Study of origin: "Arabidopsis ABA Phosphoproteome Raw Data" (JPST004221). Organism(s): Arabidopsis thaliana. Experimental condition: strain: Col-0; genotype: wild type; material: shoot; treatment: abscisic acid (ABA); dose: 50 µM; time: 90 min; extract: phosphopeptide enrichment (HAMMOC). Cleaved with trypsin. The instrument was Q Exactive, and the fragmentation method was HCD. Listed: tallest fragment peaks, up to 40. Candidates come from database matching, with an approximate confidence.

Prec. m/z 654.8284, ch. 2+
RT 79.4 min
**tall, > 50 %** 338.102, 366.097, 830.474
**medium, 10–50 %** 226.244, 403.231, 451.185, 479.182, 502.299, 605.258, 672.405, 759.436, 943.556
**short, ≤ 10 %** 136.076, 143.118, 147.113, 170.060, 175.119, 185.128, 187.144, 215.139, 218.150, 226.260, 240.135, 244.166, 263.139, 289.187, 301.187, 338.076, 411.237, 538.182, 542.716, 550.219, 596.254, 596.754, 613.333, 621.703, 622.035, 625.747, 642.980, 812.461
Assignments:
y1: 147.113
y2: 218.150
y3: 289.187
y4: 403.231
y5: 502.299
y7: 672.405
y8: 759.436
y9: 830.474
y10: 943.556
b3: 366.097
b4: 479.182
b5: 550.219
y9-H2O: 812.461
a3: 338.102
a4: 451.185
int. IA: 185.128
ID: C(+47.98)DVIASGIVNAAK
Confidence: 85%
Formula: C53H93N15O21S
Precursor mass error: +2.4 ppm
Share of listed intensity explained: 76%
Bond coverage: 9 of 12
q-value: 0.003
Measured neutral mass: 1307.642 Da
Order taken from the database: C1-V3, G7-I8